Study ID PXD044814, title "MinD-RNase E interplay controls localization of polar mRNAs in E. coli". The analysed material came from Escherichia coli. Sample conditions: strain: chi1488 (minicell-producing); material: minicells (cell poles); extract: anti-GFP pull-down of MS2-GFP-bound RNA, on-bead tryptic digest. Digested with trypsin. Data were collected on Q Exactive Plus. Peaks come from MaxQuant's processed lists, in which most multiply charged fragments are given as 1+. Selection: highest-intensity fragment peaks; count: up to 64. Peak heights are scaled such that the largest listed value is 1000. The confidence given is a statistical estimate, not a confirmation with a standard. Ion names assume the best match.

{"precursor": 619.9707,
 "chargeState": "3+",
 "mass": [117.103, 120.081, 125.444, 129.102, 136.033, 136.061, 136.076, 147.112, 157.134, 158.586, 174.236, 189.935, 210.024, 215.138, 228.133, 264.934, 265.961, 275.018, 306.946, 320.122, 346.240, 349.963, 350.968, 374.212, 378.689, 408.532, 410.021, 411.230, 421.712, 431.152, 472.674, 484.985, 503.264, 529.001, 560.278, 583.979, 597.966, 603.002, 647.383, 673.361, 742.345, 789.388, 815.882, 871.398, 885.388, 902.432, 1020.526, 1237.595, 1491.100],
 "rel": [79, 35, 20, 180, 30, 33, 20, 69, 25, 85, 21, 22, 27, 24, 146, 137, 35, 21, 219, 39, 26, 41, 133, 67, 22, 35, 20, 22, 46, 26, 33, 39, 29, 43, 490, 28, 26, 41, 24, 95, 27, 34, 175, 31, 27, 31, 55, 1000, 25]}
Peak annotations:
129.102  y1-H2O
815.882  y15++
228.133  b2
147.112  y1
1020.526  y10
120.081  imm(F)
871.398  y16-NH3++
742.345  y14++
346.240  y3
647.383  y6
136.076  imm(Y)
Proposed peptide: VQFGDYQANGMMAVAKK (90%)
Calculated monoisotopic mass: 1856.8913 Da; Explained intensity: 20%; Bonds covered: 6 of 16; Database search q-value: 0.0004; From protein: Arginine--tRNA ligase (argS, Q8XCH2); Species: Escherichia coli; Measured neutral mass: 1856.890 Da; Stretches of unproven order: V1-Q2, G4-Q7, A8-M11, M12-V14, A15-K16